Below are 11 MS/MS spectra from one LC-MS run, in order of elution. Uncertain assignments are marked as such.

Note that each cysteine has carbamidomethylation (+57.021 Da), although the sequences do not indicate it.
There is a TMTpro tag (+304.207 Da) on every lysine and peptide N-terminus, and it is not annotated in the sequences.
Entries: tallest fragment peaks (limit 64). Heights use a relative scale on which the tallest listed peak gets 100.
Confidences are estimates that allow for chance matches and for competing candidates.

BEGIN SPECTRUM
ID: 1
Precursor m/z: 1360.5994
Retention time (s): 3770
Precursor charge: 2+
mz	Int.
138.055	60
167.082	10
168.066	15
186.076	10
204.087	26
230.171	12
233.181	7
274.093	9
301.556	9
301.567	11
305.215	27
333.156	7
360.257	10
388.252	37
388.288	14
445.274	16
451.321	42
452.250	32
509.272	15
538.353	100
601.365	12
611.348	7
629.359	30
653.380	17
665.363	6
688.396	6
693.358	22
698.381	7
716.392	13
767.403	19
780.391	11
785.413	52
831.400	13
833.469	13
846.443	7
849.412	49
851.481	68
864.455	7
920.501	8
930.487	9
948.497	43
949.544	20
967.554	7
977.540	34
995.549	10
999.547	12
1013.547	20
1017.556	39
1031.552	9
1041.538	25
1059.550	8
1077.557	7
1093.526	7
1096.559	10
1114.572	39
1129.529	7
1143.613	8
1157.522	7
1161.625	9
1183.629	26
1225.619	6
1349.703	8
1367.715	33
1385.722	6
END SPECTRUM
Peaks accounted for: y1 at 451.32; y2 at 538.35; y3 at 653.38; y5 at 851.48; b1 at 452.25; b2 at 509.27; b4 at 693.36; b5 at 780.39; b8 at 1157.52; y5-H2O at 833.47; y6-H3PO4 at 920.50; y7-H3PO4 at 1017.56; b2-CH4SO at 445.27; b4-CH4SO at 629.36; b5-CH4SO at 716.39; b6-H3PO4 at 849.41; b8-H3PO4 at 1059.55; b8-CH4SO at 1093.53; a4 at 665.36; a8 at 1129.53; tag ion at 305.22
Match: M[+15.9949]GPSSS[+79.9663]PIPSPS[+79.9663]PS[+79.9663]PTDSK (0.60); alternatively M[+15.9949]GPSSS[+79.9663]PIPS[+79.9663]PSPS[+79.9663]PTDSK (0.30)
Observed mass: 2719.184 Da

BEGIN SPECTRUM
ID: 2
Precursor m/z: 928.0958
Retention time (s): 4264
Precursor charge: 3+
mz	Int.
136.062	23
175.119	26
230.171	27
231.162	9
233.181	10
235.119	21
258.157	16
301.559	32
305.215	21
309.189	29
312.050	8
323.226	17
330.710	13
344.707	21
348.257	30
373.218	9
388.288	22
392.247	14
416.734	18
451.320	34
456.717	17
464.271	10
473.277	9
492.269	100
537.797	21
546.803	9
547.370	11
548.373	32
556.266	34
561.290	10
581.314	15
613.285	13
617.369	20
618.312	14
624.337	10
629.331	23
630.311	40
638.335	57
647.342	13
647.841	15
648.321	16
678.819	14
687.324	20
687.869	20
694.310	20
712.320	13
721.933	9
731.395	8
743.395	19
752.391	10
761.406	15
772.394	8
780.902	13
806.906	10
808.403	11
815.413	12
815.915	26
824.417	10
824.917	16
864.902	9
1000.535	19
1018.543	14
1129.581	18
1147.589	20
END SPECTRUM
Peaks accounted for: y1 at 175.12; y4 at 556.27; b1(2+) at 231.16; b10(2+) at 687.32; y2-CH4SO at 258.16; y4-CH4SO at 492.27; y6-H3PO4 at 712.32; b3-H3PO4 at 617.37; b3-H3PO4(2+) at 309.19; b4-H3PO4(2+) at 344.71; b5-H3PO4(2+) at 373.22; b6-H3PO4(2+) at 416.73; b6-H2O(2+) at 456.72; b7-H3PO4(2+) at 473.28; b8-H3PO4(2+) at 537.80; b9-H3PO4(2+) at 581.31; b10-H3PO4(2+) at 638.34; b11-H3PO4(2+) at 687.87; b12-H3PO4(2+) at 752.39; b13-H3PO4(2+) at 780.90; b14-H3PO4(2+) at 824.42; tag ion at 305.22; b14-H3PO4(2+) M+1 at 824.92
Match: RSS[+79.9663]AGSLESNVEGSIISS[+79.9663]PHM[+15.9949]R selected as M+1 (0.60); alternatively RS[+79.9663]SAGSLESNVEGSIISS[+79.9663]PHM[+15.9949]R selected as M+1 (0.20); alternatively RSS[+79.9663]AGSLESNVEGSIIS[+79.9663]SPHM[+15.9949]R selected as M+1 (0.15)
Observed mass: 2781.266 Da (M+1 peak)

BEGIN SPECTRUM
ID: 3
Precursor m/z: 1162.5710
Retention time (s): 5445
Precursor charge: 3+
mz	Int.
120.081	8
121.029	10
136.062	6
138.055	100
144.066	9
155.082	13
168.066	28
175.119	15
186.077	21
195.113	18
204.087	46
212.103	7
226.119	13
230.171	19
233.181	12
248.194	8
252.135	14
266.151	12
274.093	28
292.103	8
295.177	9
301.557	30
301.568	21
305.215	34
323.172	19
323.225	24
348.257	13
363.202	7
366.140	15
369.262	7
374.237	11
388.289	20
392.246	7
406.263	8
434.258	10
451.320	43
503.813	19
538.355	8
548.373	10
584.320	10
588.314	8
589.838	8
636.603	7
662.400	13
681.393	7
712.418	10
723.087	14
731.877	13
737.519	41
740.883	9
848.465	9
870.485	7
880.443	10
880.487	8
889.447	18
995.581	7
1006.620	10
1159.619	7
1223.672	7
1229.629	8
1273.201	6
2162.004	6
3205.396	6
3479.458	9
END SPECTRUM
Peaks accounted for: y1 at 451.32; y2 at 538.36; y4 at 712.42; y6 at 870.49; y10 at 1229.63; y13(2+) at 740.88; b1 at 737.52; b1(2+) at 369.26; b4 at 1006.62; b4(2+) at 503.81; b6(2+) at 589.84; y13-H2O(2+) at 731.88; b11-H3PO4(2+) at 880.44; PGG internal at 212.10; PPG internal at 252.14; immonium F at 120.08; tag ion at 305.22
Match: KPGDGDS[+79.9663]FYSDFPPGGSTNSASSSK selected as M+1 (0.45); alternatively KPGDGDSFYS[+79.9663]DFPPGGSTNSASSSK selected as M+1 (0.40); alternatively something else (0.15)
Observed mass: 3484.691 Da (M+1 peak)

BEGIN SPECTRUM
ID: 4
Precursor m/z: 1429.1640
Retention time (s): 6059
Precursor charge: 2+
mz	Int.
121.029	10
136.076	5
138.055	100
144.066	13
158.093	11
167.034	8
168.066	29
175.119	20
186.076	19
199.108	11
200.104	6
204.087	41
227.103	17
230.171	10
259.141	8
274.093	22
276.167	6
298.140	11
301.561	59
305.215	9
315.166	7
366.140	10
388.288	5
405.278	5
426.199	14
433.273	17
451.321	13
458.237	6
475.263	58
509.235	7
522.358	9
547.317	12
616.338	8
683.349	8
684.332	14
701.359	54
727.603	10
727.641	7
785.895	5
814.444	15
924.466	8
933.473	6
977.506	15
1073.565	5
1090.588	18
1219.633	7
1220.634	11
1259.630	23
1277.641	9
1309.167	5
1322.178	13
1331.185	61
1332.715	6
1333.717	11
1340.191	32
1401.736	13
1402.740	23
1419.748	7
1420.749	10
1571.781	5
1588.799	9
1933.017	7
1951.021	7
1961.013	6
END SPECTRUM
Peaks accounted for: y1 at 175.12; y2 at 276.17; y4 at 475.26; y6 at 701.36; y7 at 814.44; y8 at 977.51; y9 at 1090.59; y10 at 1219.63; y11 at 1332.72; b1 at 433.27; b2 at 547.32; y1-NH3 at 158.09; y2-NH3 at 259.14; y4-NH3 at 458.24; y6-H2O at 683.35; y6-NH3 at 684.33; y12-H3PO4 at 1401.74; b3-H3PO4 at 616.34; b7-H3PO4 at 1073.57; b9-H3PO4 at 1259.63; a1 at 405.28; PEA internal at 298.14; PEAQ internal at 426.20; immonium Y at 136.08; tag ion at 305.22; y10 M+1 at 1220.63; y11 M+1 at 1333.72; y12-H3PO4 M+1 at 1402.74
Match: QNS[+79.9663]ATERADS[+79.9663]IEIYIPEAQTR selected as M+1 (0.80); alternatively QNSAT[+79.9663]ERADS[+79.9663]IEIYIPEAQTR selected as M+1 (0.20)
Observed mass: 2856.313 Da (M+1 peak)

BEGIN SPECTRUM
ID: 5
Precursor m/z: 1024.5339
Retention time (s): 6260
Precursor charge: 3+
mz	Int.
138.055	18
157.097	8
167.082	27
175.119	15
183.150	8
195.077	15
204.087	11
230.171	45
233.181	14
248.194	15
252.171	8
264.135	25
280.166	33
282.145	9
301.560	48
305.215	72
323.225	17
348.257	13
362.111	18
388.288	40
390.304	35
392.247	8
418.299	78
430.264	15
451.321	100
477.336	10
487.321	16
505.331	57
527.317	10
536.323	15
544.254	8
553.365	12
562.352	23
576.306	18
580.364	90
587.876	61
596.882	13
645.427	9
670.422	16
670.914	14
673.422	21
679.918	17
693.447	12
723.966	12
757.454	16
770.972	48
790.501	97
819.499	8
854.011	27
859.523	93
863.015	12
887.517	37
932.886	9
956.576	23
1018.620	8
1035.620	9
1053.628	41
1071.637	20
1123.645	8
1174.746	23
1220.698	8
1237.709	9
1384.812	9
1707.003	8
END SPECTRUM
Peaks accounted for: y1 at 451.32; y2 at 580.36; y3 at 693.45; y4 at 790.50; y7(2+) at 576.31; b1 at 418.30; b2 at 505.33; b4 at 673.42; b5(2+) at 553.37; y2-H2O at 562.35; y5-H3PO4 at 859.52; y5-H3PO4(2+) at 430.26; y6-H3PO4 at 956.58; y7-H3PO4 at 1053.63; y7-H3PO4(2+) at 527.32; y9-H3PO4 at 1237.71; b2-H2O at 487.32; b6-H3PO4 at 1174.75; b6-H3PO4(2+) at 587.88; b8-H3PO4(2+) at 679.92; a1 at 390.30; a2 at 477.34; a4 at 645.43; PSP-H2O internal at 264.14; PSP internal at 282.15; PPS[+79.9663] internal at 362.11; tag ion at 305.22
Match: LSPAKS[+79.9663]PSLS[+79.9663]PSPPS[+79.9663]PIEK (0.70); alternatively LSPAKS[+79.9663]PSLSPS[+79.9663]PPS[+79.9663]PIEK (0.20); alternatively LSPAKSPS[+79.9663]LS[+79.9663]PSPPS[+79.9663]PIEK (0.05)
Observed mass: 3070.580 Da

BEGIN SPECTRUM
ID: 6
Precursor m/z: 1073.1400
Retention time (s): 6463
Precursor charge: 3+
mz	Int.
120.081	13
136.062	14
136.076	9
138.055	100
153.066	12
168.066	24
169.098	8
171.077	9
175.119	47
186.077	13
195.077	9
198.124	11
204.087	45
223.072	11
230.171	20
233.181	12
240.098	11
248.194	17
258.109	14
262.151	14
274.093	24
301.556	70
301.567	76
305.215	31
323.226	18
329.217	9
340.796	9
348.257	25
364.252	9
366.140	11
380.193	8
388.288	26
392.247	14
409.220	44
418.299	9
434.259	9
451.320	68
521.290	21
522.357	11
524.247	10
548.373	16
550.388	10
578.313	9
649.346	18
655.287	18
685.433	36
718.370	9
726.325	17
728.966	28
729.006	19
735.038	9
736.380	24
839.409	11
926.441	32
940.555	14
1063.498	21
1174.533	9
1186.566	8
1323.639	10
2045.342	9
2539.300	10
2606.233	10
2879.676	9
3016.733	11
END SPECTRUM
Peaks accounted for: y1 at 175.12; y2 at 262.15; y3 at 409.22; y4 at 524.25; y5 at 655.29; y6 at 726.33; y7 at 839.41; y8 at 926.44; y9 at 1063.50; b1 at 392.25; b2 at 521.29; b3 at 649.35; b4 at 736.38; y10-H2O at 1174.53; b4-H2O at 718.37; a1 at 364.25; immonium F at 120.08; tag ion at 305.22
Match: SEQSS[+79.9663]M[+15.9949]SIEFGQESPEHSLAMDFSR selected as M+1 (0.55); alternatively SEQSSM[+15.9949]S[+79.9663]IEFGQESPEHSLAMDFSR selected as M+1 (0.25); alternatively SEQSSM[+15.9949]SIEFGQES[+79.9663]PEHSLAMDFSR selected as M+1 (0.10)
Observed mass: 3216.398 Da (M+1 peak)

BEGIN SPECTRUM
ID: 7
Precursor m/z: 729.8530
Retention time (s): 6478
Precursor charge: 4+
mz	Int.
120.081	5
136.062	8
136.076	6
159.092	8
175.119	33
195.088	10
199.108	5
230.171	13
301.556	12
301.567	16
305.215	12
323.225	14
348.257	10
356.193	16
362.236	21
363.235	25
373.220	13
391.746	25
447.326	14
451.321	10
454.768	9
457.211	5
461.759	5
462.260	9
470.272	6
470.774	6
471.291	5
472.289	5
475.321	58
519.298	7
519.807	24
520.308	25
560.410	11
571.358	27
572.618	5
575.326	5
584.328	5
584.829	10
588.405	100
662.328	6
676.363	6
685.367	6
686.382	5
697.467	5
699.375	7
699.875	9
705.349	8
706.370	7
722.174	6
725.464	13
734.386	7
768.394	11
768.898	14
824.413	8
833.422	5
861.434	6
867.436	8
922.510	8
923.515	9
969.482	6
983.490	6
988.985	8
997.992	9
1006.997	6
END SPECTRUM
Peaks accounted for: y1 at 175.12; y3 at 373.22; y4 at 472.29; y5 at 571.36; y6 at 686.38; y8(2+) at 470.27; y9(2+) at 519.81; y10(2+) at 584.33; y12(2+) at 699.38; b1 at 362.24; b2 at 475.32; b3 at 588.41; b4 at 725.46; b4(2+) at 363.24; b5(2+) at 391.75; y3-NH3 at 356.19; y8-NH3 at 922.51; y8-NH3(2+) at 461.76; y10-H2O(2+) at 575.33; b7-H3PO4(2+) at 519.30; a2 at 447.33; a3 at 560.41; a4 at 697.47; HG internal at 195.09; PT internal at 199.11; immonium W at 159.09; tag ion at 305.22; y8-NH3(2+) M+1 at 462.26; y8(2+) M+1 at 470.77; y9(2+) M+1 at 520.31; y10(2+) M+1 at 584.83; y12(2+) M+1 at 699.88; y8-NH3 M+1 at 923.52
Match: GLLHGWS[+79.9663]QSS[+79.9663]TEEVPRDVVPTR selected as M+2 (0.55); alternatively GLLHGWS[+79.9663]QS[+79.9663]STEEVPRDVVPTR selected as M+2 (0.30); alternatively GLLHGWSQS[+79.9663]S[+79.9663]TEEVPRDVVPTR selected as M+2 (0.10)
Observed mass: 2915.383 Da (M+2 peak)

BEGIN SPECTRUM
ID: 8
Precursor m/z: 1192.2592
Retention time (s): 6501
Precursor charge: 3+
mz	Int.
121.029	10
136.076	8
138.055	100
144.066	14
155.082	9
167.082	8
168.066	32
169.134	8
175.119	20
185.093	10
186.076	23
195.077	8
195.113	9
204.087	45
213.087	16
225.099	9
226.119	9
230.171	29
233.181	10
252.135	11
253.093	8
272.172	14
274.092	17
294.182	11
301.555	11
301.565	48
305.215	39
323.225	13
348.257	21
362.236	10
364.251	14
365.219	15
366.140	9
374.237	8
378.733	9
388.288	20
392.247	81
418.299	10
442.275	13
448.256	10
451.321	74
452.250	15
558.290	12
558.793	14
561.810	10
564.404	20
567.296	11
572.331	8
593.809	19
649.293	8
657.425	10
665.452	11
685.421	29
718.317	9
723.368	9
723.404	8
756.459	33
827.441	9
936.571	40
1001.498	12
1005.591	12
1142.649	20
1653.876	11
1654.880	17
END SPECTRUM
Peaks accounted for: y1 at 451.32; y2 at 564.40; y3 at 665.45; y6 at 936.57; b1 at 392.25; b4 at 685.42; b5 at 756.46; y7-H3PO4 at 1005.59; y8-H3PO4 at 1142.65; y13-H3PO4 at 1653.88; y13-H3PO4(2+) at 827.44; a1 at 364.25; a4 at 657.43; PPV internal at 294.18; PPVA internal at 365.22; PDALDH internal at 649.29; tag ion at 305.22; y13-H3PO4 M+1 at 1654.88
Match: SPPVAM[+15.9949]ETASTGMAAVPDALDHS[+79.9663]PSSTLK selected as M+2 (0.90)
PTMs: oxidation on M6 and phosphorylation on S23 | Monoisotopic mass: 3571.7436 Da | Observed mass: 3573.756 Da (M+2 peak)

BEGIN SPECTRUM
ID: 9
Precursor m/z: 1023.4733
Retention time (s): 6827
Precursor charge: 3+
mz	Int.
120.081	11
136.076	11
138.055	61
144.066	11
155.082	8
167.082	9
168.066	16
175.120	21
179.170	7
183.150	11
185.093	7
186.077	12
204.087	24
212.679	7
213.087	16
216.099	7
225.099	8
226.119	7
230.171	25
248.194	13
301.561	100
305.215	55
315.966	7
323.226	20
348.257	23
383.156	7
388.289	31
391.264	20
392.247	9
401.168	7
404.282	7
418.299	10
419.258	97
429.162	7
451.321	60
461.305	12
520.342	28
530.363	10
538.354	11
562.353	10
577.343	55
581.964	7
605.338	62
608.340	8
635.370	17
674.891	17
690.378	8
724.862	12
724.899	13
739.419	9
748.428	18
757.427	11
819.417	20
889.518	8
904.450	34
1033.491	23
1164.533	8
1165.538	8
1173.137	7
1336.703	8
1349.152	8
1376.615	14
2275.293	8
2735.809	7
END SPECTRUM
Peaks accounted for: y1 at 451.32; b1 at 419.26; b2 at 605.34; b5 at 904.45; b6 at 1033.49; b7 at 1164.53; b9 at 1376.62; y2-H3PO4 at 520.34; y3-H3PO4 at 635.37; a1 at 391.26; a2 at 577.34; PSDE internal at 429.16; immonium F at 120.08; tag ion at 305.22; b7 M+1 at 1165.54
Match: NWPSDEMPDFPKS[+79.9663]DDS[+79.9663]K selected as M+1 (0.99)
PTMs: phosphorylation on S13 and phosphorylation on S16 | Monoisotopic mass: 3066.3905 Da | Observed mass: 3067.398 Da (M+1 peak)

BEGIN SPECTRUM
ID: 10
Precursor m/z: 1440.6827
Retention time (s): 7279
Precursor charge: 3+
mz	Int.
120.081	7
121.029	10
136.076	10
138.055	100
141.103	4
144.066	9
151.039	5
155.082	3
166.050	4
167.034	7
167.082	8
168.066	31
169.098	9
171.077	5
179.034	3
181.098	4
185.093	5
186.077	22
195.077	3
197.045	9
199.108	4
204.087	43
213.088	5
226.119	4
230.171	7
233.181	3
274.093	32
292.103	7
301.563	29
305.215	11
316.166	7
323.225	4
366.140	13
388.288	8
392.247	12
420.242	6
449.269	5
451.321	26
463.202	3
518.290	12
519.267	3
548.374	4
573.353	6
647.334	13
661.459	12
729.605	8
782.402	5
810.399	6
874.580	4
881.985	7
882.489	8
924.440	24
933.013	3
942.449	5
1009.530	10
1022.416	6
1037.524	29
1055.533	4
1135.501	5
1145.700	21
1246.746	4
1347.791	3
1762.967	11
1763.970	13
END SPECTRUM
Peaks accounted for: y1 at 451.32; y3 at 661.46; y5 at 874.58; y8 at 1145.70; y8(2+) at 573.35; y9 at 1246.75; y10 at 1347.79; y15 at 1762.97; y15(2+) at 881.99; b1 at 392.25; b2 at 449.27; b6 at 1022.42; b7 at 1135.50; b3-H3PO4 at 518.29; b4-H3PO4 at 647.33; b5-H3PO4 at 810.40; b6-H3PO4 at 924.44; b7-H3PO4 at 1037.52; PAF internal at 316.17; PAFM[+15.9949] internal at 463.20; immonium F at 120.08; immonium Y at 136.08; tag ion at 305.22; y15(2+) M+1 at 882.49; y15 M+1 at 1763.97
Match: SGS[+79.9663]EYNLPAFM[+15.9949]SLYS[+79.9663]PTETPSGSSTTPSSGRPLK selected as M+2 (0.30); alternatively SGS[+79.9663]EYNLPAFM[+15.9949]SLYSPTET[+79.9663]PSGSSTTPSSGRPLK selected as M+2 (0.30); alternatively SGS[+79.9663]EYNLPAFM[+15.9949]S[+79.9663]LYSPTETPSGSSTTPSSGRPLK selected as M+2 (0.10); alternatively SGS[+79.9663]EYNLPAFM[+15.9949]SLY[+79.9663]SPTETPSGSSTTPSSGRPLK selected as M+2 (0.10); alternatively something else (0.20)
Observed mass: 4319.026 Da (M+2 peak)

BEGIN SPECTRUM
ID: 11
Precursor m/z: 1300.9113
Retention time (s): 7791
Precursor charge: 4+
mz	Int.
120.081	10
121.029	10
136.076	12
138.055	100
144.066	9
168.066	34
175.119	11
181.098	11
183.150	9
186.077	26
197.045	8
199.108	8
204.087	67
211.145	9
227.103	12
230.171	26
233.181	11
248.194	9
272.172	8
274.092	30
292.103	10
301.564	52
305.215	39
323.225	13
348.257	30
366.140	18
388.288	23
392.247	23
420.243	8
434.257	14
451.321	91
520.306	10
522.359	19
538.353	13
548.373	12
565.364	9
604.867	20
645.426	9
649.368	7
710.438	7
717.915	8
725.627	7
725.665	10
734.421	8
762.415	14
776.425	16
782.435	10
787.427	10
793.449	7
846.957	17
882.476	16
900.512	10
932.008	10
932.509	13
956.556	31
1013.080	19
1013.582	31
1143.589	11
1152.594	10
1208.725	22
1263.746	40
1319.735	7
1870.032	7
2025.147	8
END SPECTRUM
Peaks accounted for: y1 at 451.32; y2 at 565.36; y5 at 956.56; y8 at 1263.75; b1 at 392.25; b2 at 520.31; b4 at 776.43; b5 at 1208.73; b5(2+) at 604.87; b7(2+) at 717.92; b8(2+) at 782.44; b9(2+) at 846.96; b10(2+) at 882.48; b11(2+) at 932.01; y17-CH4SO at 2025.15; immonium F at 120.08; tag ion at 305.22; b11(2+) M+1 at 932.51
Match: SQQQKPEEEAVSSS[+79.9663]QS[+79.9663]PTATEIPGPLGSGLM[+15.9949]PPLPFFNK selected as M+1 (0.15); alternatively SQQQKPEEEAVSS[+79.9663]SQS[+79.9663]PTATEIPGPLGSGLM[+15.9949]PPLPFFNK selected as M+1 (0.10); alternatively SQQQKPEEEAVSSSQS[+79.9663]PTATEIPGPLGS[+79.9663]GLM[+15.9949]PPLPFFNK selected as M+1 (0.10); alternatively SQQQKPEEEAVSSSQS[+79.9663]PTAT[+79.9663]EIPGPLGSGLM[+15.9949]PPLPFFNK selected as M+1 (0.10); alternatively something else (0.55)
Observed mass: 5199.616 Da (M+1 peak)

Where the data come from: This one is from Mus musculus. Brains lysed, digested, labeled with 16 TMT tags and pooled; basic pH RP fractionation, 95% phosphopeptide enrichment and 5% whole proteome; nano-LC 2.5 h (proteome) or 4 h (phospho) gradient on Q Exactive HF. The sample: material: brain. Protease used: trypsin. Fragment spectra were generated by HCD and measured on Q Exactive HF.